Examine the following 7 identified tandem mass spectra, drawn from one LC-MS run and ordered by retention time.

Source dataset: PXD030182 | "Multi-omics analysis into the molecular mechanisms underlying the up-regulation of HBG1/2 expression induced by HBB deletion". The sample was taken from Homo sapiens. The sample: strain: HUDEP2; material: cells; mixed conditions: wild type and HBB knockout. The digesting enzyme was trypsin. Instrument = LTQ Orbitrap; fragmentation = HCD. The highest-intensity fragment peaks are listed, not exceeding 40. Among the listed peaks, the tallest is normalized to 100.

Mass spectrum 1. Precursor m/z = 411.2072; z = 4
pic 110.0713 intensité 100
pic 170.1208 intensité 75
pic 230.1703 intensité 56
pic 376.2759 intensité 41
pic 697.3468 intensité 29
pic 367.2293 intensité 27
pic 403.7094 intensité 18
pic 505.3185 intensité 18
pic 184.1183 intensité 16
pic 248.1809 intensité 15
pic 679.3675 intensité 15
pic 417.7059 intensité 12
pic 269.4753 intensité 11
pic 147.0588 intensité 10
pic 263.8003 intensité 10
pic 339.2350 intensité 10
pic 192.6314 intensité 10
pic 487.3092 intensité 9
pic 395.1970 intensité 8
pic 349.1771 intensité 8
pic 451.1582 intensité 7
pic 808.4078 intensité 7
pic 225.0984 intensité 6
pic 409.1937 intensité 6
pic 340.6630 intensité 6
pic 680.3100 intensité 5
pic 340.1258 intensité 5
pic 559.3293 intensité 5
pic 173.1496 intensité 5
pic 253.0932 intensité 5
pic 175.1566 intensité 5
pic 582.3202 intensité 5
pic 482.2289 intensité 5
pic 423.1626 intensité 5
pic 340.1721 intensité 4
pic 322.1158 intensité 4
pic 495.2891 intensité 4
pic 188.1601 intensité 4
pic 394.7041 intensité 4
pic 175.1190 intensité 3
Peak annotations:
376.28 y1 +K[+229.1629]
505.32 y2 +E
679.37 y3 +C[+71.0371]
808.41 y4 +E
367.23 b1 +[+229.1629]-H
184.12 b1++
495.29 b2 +Q
582.32 b3 +S
697.35 b4 +D
349.18 b4++
417.71 b5++ +H
482.23 b6++ +E
487.31 y2-H2O
340.17 b4-H2O++
340.66 b4-NH3++
409.19 b5-NH3++
339.24 a1
225.10 int(DH-CO)
253.09 int(DH)
322.12 int(SDH-H2O)
340.13 int(SDH)
110.07 H immonium
230.17 intact tag
Peptide candidates:
1) [+229.1629]-HQSDHEC[+71.0371]EK[+229.1629] (90%)
Neutral mass: 1640.800 Da

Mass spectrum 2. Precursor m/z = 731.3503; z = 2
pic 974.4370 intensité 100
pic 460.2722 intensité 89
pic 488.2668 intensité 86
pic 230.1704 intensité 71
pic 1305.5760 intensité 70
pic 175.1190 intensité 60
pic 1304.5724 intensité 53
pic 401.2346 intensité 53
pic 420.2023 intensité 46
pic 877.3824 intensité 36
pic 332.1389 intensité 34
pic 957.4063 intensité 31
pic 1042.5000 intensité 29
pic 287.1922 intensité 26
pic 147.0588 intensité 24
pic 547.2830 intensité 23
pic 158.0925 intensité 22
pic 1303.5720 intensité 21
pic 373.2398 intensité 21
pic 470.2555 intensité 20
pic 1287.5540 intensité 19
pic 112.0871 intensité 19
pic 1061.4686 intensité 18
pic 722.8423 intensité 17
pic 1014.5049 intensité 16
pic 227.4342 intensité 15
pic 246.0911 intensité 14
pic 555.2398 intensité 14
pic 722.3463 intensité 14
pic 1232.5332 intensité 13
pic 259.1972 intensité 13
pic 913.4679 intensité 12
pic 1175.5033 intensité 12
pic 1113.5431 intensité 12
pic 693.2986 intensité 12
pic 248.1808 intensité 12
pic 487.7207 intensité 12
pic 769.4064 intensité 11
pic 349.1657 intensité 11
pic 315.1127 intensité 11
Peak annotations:
175.12 y1 +R
349.17 y2 +C[+71.0371]
420.20 y3 +A
693.30 y6 +SGE
877.38 y8 +PS
974.44 y9 +P
487.72 y9++
1061.47 y10 +S
1175.50 y11 +N
287.19 b1 +[+229.1629]-G
401.23 b2 +N
488.27 b3 +S
769.41 b6 +PPS
1042.50 b9 +SGE
1113.54 b10 +A
158.09 y1-NH3
332.14 y2-NH3
957.41 y9-NH3
470.26 b3-H2O
259.20 a1
373.24 a2
460.27 a3
1014.50 a9
722.35 p-H2O++
722.84 p-NH3++
246.09 int(AC[+71.0371])
555.24 int(PPSSGE)
112.09 R-NH3 immonium
230.17 intact tag
Peptide candidates:
1) [+229.1629]-GNSPPSSGEAC[+71.0371]R (90%)
Neutral mass: 1460.686 Da

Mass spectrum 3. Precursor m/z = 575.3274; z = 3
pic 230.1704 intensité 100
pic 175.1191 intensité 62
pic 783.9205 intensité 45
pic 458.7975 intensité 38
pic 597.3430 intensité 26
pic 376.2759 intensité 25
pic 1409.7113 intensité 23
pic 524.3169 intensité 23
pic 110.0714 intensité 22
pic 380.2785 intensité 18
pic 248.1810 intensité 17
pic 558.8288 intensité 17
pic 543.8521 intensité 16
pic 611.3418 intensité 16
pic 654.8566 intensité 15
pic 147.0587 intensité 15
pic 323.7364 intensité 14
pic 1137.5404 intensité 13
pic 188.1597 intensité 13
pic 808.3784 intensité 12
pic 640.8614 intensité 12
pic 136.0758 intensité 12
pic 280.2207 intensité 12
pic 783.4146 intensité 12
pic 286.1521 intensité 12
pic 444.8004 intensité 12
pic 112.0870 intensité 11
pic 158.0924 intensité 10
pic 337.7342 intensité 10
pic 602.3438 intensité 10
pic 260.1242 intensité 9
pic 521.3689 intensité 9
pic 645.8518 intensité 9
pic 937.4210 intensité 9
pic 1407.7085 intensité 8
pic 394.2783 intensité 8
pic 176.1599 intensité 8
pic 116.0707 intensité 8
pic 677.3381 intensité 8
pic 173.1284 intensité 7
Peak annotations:
175.12 y1 +R
677.34 y5
808.38 y6 +M
937.42 y7 +E
1137.54 y9 +SL
337.73 b2++ +[+229.1629]-K[+229.1629]S
394.28 b3++ +L
458.80 b4++ +E
524.32 b5++ +M
611.34 b6++ +C[+71.0371]
654.86 b7++ +S
158.09 y1-NH3
286.15 y2-NH3
645.85 b7-H2O++
112.09 R-NH3 immonium
230.17 intact tag
Peptide candidates:
1) [+229.1629]-K[+229.1629]SLEMC[+71.0371]SIQR (90%)
Neutral mass: 1722.960 Da

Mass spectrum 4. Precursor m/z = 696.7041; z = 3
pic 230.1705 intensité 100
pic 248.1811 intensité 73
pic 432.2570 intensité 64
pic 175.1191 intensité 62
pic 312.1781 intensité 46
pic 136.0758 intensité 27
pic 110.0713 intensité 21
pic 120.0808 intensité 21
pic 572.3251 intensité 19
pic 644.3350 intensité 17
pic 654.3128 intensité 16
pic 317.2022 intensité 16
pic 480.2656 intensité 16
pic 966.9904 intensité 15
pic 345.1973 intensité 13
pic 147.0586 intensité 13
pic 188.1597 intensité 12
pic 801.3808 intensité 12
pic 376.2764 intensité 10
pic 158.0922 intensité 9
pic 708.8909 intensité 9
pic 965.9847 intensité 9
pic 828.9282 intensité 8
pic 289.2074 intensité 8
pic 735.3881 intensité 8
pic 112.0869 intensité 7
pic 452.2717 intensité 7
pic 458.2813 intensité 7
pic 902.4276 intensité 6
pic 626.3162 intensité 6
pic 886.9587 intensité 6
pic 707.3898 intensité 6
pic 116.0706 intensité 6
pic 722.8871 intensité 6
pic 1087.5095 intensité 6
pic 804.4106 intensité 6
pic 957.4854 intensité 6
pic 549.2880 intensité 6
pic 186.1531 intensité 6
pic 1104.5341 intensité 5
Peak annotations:
175.12 y1 +R
432.26 y4 +GSI
644.34 y6 +PD
317.20 b1 +[+229.1629]-S
480.27 b2 +Y
654.31 b3 +C[+71.0371]
801.38 b4 +F
902.43 b5 +T
1087.51 b7 +AN
722.89 b8++ +K[+229.1629]
828.93 b10++ +PD
158.09 y1-NH3
708.89 y11-H2O++
289.21 a1
452.27 a2
626.32 a3
112.09 R-NH3 immonium
120.08 F immonium
136.08 Y immonium
230.17 intact tag
Peptide candidates:
1) [+229.1629]-SYC[+71.0371]FTANK[+229.1629]PDGSIR (90%)
Neutral mass: 2087.090 Da

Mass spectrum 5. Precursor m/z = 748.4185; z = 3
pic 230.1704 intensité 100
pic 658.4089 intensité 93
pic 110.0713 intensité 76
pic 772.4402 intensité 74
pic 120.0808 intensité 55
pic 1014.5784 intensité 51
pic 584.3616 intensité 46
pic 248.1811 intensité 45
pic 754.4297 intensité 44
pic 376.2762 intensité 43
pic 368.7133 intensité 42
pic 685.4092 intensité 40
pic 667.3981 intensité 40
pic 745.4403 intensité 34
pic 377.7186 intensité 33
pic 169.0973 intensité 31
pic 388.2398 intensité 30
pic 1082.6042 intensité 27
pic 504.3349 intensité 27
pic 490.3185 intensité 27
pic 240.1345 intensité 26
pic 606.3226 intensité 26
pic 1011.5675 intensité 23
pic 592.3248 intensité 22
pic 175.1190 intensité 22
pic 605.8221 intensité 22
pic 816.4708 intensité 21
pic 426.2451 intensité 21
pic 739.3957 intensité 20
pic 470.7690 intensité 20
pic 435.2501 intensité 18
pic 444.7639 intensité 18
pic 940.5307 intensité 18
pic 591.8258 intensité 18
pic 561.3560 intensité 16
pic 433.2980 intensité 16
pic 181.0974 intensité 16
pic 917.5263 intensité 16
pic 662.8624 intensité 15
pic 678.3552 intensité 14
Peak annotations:
376.28 y1 +K(tmt)
490.32 y2 +N
561.36 y3 +A
658.41 y4 +P
745.44 y5 +S
816.47 y6 +A
917.53 y7 +T
1014.58 y8 +P
388.24 b2 +(tmt)-AS
584.36 b4 +PV
685.41 b5 +T
772.44 b6 +S
940.53 b8 +PA
1011.57 b9 +A
1082.60 b10 +A
667.40 b5-H2O
754.43 b6-H2O
169.10 int(PA)
240.13 int(PAA)
120.08 F immonium
230.17 intact tag
Peptide candidates:
1) (tmt)-ASPVTSPAAAFPTASPANK(tmt) (99%)
Monoisotopic mass: 2242.2363 Da | Matched intensity: 64% | Neutral mass: 2242.234 Da | Stretches of unproven order: A1-S2, P3-V4, P7-A8

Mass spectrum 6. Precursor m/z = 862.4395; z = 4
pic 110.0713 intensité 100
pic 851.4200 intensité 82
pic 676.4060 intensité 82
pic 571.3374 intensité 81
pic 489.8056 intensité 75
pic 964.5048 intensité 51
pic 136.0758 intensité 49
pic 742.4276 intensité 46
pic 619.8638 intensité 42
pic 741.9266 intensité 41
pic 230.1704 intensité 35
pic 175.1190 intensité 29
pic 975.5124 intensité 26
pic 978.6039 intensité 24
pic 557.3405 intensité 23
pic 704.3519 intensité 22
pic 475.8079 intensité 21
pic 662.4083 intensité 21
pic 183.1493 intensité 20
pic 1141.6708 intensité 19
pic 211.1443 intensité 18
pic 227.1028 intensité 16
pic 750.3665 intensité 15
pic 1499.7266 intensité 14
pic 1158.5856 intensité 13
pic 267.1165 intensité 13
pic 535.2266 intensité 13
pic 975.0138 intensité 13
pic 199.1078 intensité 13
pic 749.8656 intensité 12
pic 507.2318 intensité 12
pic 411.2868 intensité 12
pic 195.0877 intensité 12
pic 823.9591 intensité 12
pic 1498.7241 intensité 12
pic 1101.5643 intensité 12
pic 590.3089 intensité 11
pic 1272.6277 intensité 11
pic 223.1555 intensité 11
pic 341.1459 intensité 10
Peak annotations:
175.12 y1 +R
590.31 y4 +C[+71.0371]IQ
704.35 y5 +N
851.42 y6 +F
964.50 y7 +I
1101.56 y8 +H
1158.59 y9 +G
1272.63 y10 +N
1498.72 y12 +PE
749.87 y12++
978.60 b4
489.81 b4++
1141.67 b5 +Y
571.34 b5++
619.86 b6++ +P
676.41 b7++ +I
741.93 b8++ +M
975.01 b12++
183.15 int(PI-CO)
195.09 int(GH)
199.11 int(PE-CO)
211.14 int(PI)
227.10 int(PE)
341.15 int(PEN)
535.23 int(PENGH)
110.07 H immonium
136.08 Y immonium
230.17 intact tag
742.43 b8++ 13C
750.37 y12++ 13C
975.51 b12++ 13C
1499.73 y12 13C
Peptide candidates:
1) [+229.1629]-YK[+229.1629]VEYPIMYSTDPENGHIFNC[+71.0371]IQR (90%)
Neutral mass: 3445.729 Da

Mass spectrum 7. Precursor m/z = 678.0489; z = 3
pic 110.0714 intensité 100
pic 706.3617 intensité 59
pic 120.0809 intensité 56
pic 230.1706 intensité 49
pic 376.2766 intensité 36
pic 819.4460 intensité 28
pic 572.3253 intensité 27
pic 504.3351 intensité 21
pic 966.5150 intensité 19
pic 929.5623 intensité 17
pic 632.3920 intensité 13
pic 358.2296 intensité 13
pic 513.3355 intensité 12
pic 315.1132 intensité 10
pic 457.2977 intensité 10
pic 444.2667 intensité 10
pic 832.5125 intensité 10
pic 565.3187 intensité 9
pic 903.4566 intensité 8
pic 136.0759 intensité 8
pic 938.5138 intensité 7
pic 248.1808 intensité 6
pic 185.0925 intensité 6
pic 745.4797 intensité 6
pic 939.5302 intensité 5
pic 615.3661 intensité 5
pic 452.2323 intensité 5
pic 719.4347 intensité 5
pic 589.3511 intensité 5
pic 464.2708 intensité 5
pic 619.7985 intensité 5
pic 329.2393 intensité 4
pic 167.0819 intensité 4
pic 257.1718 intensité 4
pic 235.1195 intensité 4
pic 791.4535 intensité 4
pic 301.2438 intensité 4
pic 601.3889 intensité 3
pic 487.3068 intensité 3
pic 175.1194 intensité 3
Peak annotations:
376.28 y1 +K(tmt)
504.34 y2 +Q
632.39 y3 +Q
745.48 y4 +L
832.51 y5 +S
929.56 y6 +P
329.24 b1 +(tmt)-V
444.27 b2 +D
706.36 b4 +FD
819.45 b5 +I
966.52 b6 +F
487.31 y2-NH3
615.37 y3-NH3
301.24 a1
791.45 a5
938.51 a6
167.08 int(PS-H2O)
185.09 int(PS)
235.12 int(HP)
110.07 H immonium
120.08 F immonium
230.17 intact tag
Peptide candidates:
1) (tmt)-VDFDIFHPSLQQK(tmt) (99%)
Monoisotopic mass: 2031.1195 Da | Matched intensity: 76% | Neutral mass: 2031.125 Da | Stretches of unproven order: F3-D4